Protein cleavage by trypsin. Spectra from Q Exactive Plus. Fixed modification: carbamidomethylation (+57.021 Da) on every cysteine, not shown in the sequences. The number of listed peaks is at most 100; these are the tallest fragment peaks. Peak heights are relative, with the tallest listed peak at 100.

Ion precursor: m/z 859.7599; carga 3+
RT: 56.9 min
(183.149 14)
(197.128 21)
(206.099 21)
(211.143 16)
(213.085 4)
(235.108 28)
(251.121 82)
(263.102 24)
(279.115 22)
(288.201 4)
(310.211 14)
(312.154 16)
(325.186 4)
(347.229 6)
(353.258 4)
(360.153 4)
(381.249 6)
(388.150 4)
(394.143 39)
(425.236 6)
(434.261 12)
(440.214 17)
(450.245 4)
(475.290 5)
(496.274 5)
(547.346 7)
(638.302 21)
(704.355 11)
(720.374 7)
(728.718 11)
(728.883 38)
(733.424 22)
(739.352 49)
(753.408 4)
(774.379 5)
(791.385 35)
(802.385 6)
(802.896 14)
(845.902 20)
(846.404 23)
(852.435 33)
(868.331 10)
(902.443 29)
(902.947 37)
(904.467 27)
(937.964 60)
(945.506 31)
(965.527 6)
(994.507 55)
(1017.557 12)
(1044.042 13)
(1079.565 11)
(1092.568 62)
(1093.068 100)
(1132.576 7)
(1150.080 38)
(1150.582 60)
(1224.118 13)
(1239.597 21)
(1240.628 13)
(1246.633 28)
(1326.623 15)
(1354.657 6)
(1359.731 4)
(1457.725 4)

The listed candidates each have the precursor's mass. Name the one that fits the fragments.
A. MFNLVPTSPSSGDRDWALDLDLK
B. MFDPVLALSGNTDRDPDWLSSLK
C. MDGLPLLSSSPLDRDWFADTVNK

Option: B; peptide: MFDPVLALSGNTDRDPDWLSSLK. b and y ions with a match: 3 for A, 16 for B and 0 for C.

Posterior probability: 99%
Labelled peaks: 251.121 = a2; 279.115 = b2; 310.211 = int(PVL); 312.154 = int(DPV); 347.229 = y3; 360.153 = int(FDP); 381.249 = int(PVLA); 394.143 = b3; 425.236 = int(DPVL); 434.261 = y4; 547.346 = y5; 728.718 = y20^3+; 733.424 = y6; 774.379 = b7; 802.385 = y14^2+; 845.902 = y15^2+; 846.404 = y15^2+ M+1; 902.443 = y16^2+; 902.947 = y16^2+ M+1; 937.964 = y17^2+; 945.506 = y8; 994.507 = y18^2+; 1044.042 = y19^2+; 1092.568 = y20^2+; 1093.068 = y20^2+ M+1; 1150.080 = y21^2+; 1150.582 = y21^2+ M+1
Likely also present: DFMSCNLITGMFQR/2 at m/z 860.39, with 263.102 = b2; 450.245 = y3; 739.352 = y6; 852.435 = y7; 868.331 = b7; 965.527 = y8; 1079.565 = y9; 1239.597 = y10; 1326.623 = y11